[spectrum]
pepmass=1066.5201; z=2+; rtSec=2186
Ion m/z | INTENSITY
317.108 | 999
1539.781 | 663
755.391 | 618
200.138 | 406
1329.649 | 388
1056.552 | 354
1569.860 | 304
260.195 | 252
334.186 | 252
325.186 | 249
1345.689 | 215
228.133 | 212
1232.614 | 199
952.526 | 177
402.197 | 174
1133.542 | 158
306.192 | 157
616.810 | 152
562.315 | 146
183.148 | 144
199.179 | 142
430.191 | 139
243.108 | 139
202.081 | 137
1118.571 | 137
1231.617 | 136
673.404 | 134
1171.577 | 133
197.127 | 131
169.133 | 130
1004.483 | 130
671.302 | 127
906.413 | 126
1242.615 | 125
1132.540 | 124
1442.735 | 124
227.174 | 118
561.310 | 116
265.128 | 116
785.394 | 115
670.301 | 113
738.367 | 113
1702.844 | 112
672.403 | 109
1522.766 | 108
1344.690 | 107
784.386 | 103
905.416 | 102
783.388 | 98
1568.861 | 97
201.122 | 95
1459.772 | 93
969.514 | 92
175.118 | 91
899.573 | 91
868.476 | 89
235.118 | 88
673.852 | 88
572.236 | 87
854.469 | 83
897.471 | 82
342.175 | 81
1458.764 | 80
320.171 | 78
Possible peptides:
#1 SNDIYPISADSTLPFAQHR	near certain, 99%
Formula: C94H142N26O31 | Calculated mass: 2131.0334 Da | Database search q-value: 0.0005 | Observed mass: 2131.026 Da | Residues whose order the peaks leave open: S1-N2, P14-H18
Peak labels: 317.11 (b3) | 1539.78 (y14) | 755.39 (y6) | 1329.65 (y12) | 1056.55 (y9) | 402.20 (a4) | 430.19 (b4) | 202.08 (b2) | 1171.58 (y10) | 1242.62 (y11) | 1442.74 (y13) | 738.37 (y6-NH3) | 1702.84 (y15) | 1522.77 (y14-NH3) | 969.51 (y8) | 175.12 (y1) | 868.48 (y7)

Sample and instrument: Sampled organism(s): Flavobacterium johnsoniae UW101. Sample conditions: strain: UW101; material: soluble fraction; extract: SDS-PAGE gel bands, trypsin digest. Cleaved with trypsin. Which instrument? Orbitrap Fusion Lumos.